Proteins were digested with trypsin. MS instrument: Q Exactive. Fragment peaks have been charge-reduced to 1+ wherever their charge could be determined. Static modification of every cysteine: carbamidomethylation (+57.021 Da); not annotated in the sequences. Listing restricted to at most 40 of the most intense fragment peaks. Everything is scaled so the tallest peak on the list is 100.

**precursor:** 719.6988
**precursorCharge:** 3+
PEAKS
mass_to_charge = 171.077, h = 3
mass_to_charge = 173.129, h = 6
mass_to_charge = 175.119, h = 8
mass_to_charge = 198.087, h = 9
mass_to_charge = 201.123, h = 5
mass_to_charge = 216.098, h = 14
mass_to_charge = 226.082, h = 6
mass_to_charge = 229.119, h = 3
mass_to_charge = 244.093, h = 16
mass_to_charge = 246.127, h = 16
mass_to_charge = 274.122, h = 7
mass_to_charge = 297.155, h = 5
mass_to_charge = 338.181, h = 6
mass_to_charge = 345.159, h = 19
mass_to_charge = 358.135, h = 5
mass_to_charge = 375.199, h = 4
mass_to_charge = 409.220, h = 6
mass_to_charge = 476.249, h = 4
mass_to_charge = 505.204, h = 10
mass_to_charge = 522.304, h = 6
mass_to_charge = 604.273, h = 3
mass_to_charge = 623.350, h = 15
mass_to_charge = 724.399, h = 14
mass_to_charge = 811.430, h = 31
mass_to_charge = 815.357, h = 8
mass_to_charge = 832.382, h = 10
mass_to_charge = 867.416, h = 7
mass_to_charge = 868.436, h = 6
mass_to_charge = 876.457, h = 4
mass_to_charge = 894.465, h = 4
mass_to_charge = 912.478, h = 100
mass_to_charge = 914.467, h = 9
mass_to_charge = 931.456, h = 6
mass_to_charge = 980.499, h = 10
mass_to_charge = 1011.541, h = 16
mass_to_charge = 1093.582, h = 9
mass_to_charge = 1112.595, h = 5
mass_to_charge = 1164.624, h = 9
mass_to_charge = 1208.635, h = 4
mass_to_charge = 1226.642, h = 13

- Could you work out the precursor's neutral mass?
  Neutral mass = 3 × (m/z − 1.00728) = 2156.075 Da.

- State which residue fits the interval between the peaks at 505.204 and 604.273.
  That is a gap of 99.069, so it matches valine (V) (residue mass 99.068).

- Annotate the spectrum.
  175.119,y(1)+
338.181,y(2)+
409.220,y(3)+
522.304,y(4)+
623.350,y(5)+
724.399,y(6)+
811.430,y(7)+
912.478,y(8)+
1011.541,y(9)+
1112.595,y(10)+
1226.642,y(11)+
244.093,b(2)+
358.135,b(3)+
505.204,b(4)+
604.273,b(5)+
832.382,b(7)+
931.456,b(8)+
894.465,y(8)-H2O+
1208.635,y(11)-H2O+
226.082,b(2)-H2O+
815.357,b(7)-NH3+
216.098,a(2)+
173.129,internal TV-CO
201.123,internal TV
229.119,internal DL

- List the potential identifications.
  1) NENFVDLVNTVTSTTLAYR (99%)

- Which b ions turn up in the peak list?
  b2, b3, b4, b5, b7 and b8.